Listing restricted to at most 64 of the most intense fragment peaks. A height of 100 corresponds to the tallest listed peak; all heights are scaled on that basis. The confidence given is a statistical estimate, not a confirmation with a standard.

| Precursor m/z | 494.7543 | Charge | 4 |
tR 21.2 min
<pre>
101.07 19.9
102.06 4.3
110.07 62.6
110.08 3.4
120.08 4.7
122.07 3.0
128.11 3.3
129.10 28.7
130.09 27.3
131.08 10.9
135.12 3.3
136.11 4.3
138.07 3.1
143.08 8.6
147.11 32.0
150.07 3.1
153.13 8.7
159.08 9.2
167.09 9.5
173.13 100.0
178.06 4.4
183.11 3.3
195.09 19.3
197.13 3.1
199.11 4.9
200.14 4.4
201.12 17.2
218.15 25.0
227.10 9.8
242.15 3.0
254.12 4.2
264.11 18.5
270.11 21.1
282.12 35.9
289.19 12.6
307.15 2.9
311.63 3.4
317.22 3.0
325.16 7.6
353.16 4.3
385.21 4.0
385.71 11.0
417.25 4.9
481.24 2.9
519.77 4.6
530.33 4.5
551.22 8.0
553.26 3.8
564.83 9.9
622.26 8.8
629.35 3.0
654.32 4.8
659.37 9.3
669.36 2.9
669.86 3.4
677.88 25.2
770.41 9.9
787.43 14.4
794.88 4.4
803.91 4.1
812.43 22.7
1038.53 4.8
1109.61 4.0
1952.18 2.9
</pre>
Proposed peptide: ASGHPGDPESQQRLAQVAK (prob. 90%)
Mods: none | Molecular formula: C82H134N28O29 | Monoisotopic mass: 1974.9872 Da | Error: +0.5 ppm | Explained intensity: 56% | Neutral mass: 1974.988 Da
Annotation:
<pre>
101.07 19.9 <imm(Q)>
102.06 4.3 <imm(E)>
110.07 62.6 <imm(H)>
110.08 3.4 <unknown>
120.08 4.7 <unknown>
122.07 3.0 <unknown>
128.11 3.3 <unknown>
129.10 28.7 <y1-H2O>
130.09 27.3 <y1-NH3>
131.08 10.9 <a2>
135.12 3.3 <unknown>
136.11 4.3 <unknown>
138.07 3.1 <unknown>
143.08 8.6 <unknown>
147.11 32.0 <y1>
150.07 3.1 <unknown>
153.13 8.7 <unknown>
159.08 9.2 <b2>
167.09 9.5 <unknown>
173.13 100.0 <unknown>
178.06 4.4 <unknown>
183.11 3.3 <unknown>
195.09 19.3 <unknown>
197.13 3.1 <unknown>
199.11 4.9 <unknown>
200.14 4.4 <y2-H2O>
201.12 17.2 <y2-NH3>
218.15 25.0 <y2>
227.10 9.8 <unknown>
242.15 3.0 <unknown>
254.12 4.2 <unknown>
264.11 18.5 <internal SGH-H2O>
270.11 21.1 <internal PGD>
282.12 35.9 <internal SGH>
289.19 12.6 <unknown>
307.15 2.9 <unknown>
311.63 3.4 <b7^2>
317.22 3.0 <y3>
325.16 7.6 <a4>
353.16 4.3 <b4>
385.21 4.0 <unknown>
385.71 11.0 <unknown>
417.25 4.9 <unknown>
481.24 2.9 <unknown>
519.77 4.6 <unknown>
530.33 4.5 <unknown>
551.22 8.0 <unknown>
553.26 3.8 <unknown>
564.83 9.9 <y10^2>
622.26 8.8 <b7>
629.35 3.0 <y11^2>
654.32 4.8 <unknown>
659.37 9.3 <unknown>
669.36 2.9 <y12-NH3^2>
669.86 3.4 <unknown>
677.88 25.2 <y12^2>
770.41 9.9 <unknown>
787.43 14.4 <unknown>
794.88 4.4 <unknown>
803.91 4.1 <y15-NH3^2>
812.43 22.7 <y15^2>
1038.53 4.8 <unknown>
1109.61 4.0 <unknown>
1952.18 2.9 <unknown>
</pre>

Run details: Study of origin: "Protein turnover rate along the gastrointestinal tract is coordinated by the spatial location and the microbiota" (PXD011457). Organism(s): Mus musculus. Proteins were cut into peptides with trypsin. Dissociation method: HCD.